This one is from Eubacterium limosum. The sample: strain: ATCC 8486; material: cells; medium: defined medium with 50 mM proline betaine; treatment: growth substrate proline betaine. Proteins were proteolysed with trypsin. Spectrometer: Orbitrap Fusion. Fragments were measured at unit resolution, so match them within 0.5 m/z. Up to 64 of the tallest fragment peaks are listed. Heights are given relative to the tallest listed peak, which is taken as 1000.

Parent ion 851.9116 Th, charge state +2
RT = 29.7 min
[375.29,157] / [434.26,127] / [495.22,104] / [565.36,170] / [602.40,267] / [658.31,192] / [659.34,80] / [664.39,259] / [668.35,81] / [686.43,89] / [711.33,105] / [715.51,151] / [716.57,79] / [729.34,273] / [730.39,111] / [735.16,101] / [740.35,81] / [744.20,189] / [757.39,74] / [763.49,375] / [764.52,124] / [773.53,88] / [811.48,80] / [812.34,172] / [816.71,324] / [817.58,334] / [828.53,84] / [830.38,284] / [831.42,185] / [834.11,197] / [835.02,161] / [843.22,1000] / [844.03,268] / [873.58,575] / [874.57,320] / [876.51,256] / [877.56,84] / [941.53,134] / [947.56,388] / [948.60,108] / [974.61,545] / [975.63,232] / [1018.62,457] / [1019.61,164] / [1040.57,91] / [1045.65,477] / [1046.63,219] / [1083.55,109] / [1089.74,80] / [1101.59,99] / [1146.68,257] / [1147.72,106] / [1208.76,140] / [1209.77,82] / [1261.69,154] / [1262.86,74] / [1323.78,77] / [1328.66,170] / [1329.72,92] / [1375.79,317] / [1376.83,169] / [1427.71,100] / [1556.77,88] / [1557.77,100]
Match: TDYDYATGTLNIVEK (firm)
Modified residues: none
Molecular formula: C75H115N17O28
Theoretical neutral mass: 1701.8097 Da
Error: -0.6 ppm
Matched intensity: 56%
Bonds covered: 12 of 14
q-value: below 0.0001
From protein: GGGtGRT protein (B2M23_11425, A0AAC9W3C5)
Location: 175-189
Ions assigned: precursor-H2O^2 843.22 | y8 873.58 | y9 974.61 | y10 1045.65 | y7 816.71 | y8+i 874.57 | b7 830.38 | b6 729.34 | y5 602.40 | y9+i 975.63 | y10+i 1046.63 | b5 658.31 | y13^2 744.20 | b7+i 831.42 | b7-H2O 812.34 | b12 1328.66 | y3 375.29 | y6 715.51 | y11 1208.76 | b6+i 730.39 | b10-H2O 1083.55 | b6-H2O 711.33 | b4 495.22 | b13 1427.71 | b14+i 1557.77 | b10 1101.59 | b12+i 1329.72 | b14 1556.77 | y11+i 1209.77 | b5+i 659.34 | y6+i 716.57 | y12 1323.78